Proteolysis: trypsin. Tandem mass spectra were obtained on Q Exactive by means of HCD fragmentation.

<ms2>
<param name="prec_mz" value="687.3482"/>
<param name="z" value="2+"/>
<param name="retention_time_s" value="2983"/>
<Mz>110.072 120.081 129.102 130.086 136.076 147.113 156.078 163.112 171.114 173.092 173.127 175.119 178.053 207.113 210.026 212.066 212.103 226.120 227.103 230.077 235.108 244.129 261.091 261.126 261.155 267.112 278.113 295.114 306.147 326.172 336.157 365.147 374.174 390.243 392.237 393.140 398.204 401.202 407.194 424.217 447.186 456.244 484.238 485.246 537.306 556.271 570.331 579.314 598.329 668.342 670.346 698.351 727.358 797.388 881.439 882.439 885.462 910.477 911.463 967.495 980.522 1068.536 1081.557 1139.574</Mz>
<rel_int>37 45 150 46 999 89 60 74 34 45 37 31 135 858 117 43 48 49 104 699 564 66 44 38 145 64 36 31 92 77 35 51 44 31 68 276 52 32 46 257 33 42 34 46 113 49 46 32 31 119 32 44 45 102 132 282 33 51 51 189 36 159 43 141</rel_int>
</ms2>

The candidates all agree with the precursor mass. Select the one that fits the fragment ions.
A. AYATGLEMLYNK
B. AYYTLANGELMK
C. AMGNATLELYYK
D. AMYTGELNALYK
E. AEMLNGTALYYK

AYATGLEMLYNK, listed as A. Per candidate, the matched b and y ions number 13 for A, 4 for B, 1 for C, 1 for D and 1 for E.

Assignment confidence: probable
Matched peaks: {"y1-H2O": 129.10, "y1-NH3": 130.09, "Y immonium": 136.08, "y1": 147.11, "int. GL": 171.11, "int. AT": 173.09, "a2": 207.11, "b2": 235.11, "y2-NH3": 244.13, "int. EM": 261.09, "y2": 261.16, "int. YN": 278.11, "b3": 306.15, "int. YAT": 336.16, "int. LEM": 374.17, "int. TGLE": 401.20, "b4": 407.19, "y3": 424.22, "y4": 537.31, "y5": 668.34, "y6": 797.39, "y7": 910.48, "y8": 967.50, "y9": 1068.54, "y10": 1139.57}